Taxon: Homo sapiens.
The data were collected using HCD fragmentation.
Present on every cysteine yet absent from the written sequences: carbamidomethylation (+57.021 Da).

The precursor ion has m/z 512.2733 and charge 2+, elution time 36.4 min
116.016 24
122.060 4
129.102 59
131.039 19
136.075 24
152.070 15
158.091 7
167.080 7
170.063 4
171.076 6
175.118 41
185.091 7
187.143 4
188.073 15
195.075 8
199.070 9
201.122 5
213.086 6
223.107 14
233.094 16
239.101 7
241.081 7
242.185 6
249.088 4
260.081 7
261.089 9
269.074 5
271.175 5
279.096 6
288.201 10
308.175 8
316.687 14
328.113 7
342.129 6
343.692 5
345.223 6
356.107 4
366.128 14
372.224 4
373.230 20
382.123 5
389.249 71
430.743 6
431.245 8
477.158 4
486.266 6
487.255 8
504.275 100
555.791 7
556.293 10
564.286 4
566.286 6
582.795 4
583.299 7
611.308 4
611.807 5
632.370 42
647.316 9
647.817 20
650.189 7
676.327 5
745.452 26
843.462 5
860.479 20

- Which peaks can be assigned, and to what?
  136.075 = imm Y; 158.091 = y1-NH3; 175.118 = y1; 242.185 = int(LK); 271.175 = y2-NH3; 279.096 = b2; 288.201 = y2; 308.175 = y5-NH3++; 316.687 = y5++; 372.224 = y3-NH3; 373.230 = y6++; 389.249 = y3; 430.743 = y7++; 486.266 = y4-H2O; 504.275 = y4; 632.370 = y5; 745.452 = y6; 860.479 = y7

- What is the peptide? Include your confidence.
  YDLKDTLR
Confidence in the match: 99%

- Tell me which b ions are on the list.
  b2.

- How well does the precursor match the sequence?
  The computed m/z is 512.2771; the error is therefore -7.4 ppm.

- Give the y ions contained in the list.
  y1, y2, y3, y4, y5, y6 and y7.